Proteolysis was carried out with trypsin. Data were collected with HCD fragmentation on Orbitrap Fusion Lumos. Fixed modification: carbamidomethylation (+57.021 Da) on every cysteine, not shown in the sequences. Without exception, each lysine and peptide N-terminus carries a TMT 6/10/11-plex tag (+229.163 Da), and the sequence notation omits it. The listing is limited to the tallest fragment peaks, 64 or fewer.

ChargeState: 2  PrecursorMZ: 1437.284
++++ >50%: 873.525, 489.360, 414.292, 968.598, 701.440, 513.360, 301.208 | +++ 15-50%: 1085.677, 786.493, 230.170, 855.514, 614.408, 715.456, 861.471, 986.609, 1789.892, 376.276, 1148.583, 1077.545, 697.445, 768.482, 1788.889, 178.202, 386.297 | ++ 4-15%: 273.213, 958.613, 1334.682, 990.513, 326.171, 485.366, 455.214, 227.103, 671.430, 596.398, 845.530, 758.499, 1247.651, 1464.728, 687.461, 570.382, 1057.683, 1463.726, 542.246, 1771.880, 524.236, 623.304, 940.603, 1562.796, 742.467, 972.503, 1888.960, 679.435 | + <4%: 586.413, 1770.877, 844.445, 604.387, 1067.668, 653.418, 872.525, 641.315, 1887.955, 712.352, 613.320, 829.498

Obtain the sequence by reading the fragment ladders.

A neutral mass of 2872.553 Da follows from the precursor at m/z 1437.284 with charge 2+.

y series, reading in from the C-terminus, initial value water plus a proton (19.018):
y1 376.276: +357.258 = K(+229.16)
y2 489.360: +113.084 = L/I
y3 604.387: +115.027 = D
y4 701.440: +97.053 = P
y5 861.471: +160.031 = C(+57.02)
y6 990.513: +129.042 = E
y7 1077.545: +87.032 = S
y8 1148.583: +71.038 = A
y9 1247.651: +99.068 = V
y10 1334.682: +87.031 = S
y11 1463.726: +129.044 = E
y12 1562.796: +99.070 = V
y14 1788.889: +226.093 = a mass that would fit E + P
y15 1887.955: +99.066 = V
Between the last y ion and the whole peptide (MH+): 985.61 = a gap of unknown composition

b ions read from the N-terminal end; the starting point is a proton (1.007):
b1 301.208: +300.201 = A with the terminal +229.16
b2 414.292: +113.084 = L/I
b3 513.360: +99.068 = V
b4 614.408: +101.048 = T
b5 715.456: +101.048 = T
b6 786.493: +71.037 = A
b7 873.525: +87.032 = S
b8 986.609: +113.084 = L/I
b9 1085.677: +99.068 = V

Partial sequence: ALVTTASLV[gap 226.093]VESVASECPDLK. Each L may be isoleucine.

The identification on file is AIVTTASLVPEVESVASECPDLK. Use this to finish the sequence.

The gap of 226.093 is PE, calculated 226.095.
Calculated mass 2872.551 Da; observed 2872.553 Da.

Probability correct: 99%
Peak identities:
227.10: PE internal
230.17: cleaved tag
273.21: a1
301.21: b1
326.17: VPE internal
376.28: y1
386.30: a2
414.29: b2
455.21: PEVE internal
485.37: a3
489.36: y2
513.36: b3
542.25: PEVES internal
586.41: a4
596.40: b4-H2O
604.39: y3
614.41: b4
641.32: PEVESV internal
687.46: a5
697.45: b5-H2O
701.44: y4
715.46: b5
758.50: a6
768.48: b6-H2O
786.49: b6
844.45: y5-NH3
845.53: a7
855.51: b7-H2O
861.47: y5
873.53: b7
958.61: a8
968.60: b8-H2O
972.50: y6-H2O
986.61: b8
990.51: y6
1057.68: a9
1067.67: b9-H2O
1077.55: y7
1085.68: b9
1148.58: y8
1247.65: y9
1334.68: y10
1463.73: y11
1464.73: y11 iso1
1562.80: y12
1770.88: y14-H2O
1771.88: y14-H2O iso1
1788.89: y14
1789.89: y14 iso1
1887.96: y15
1888.96: y15 iso1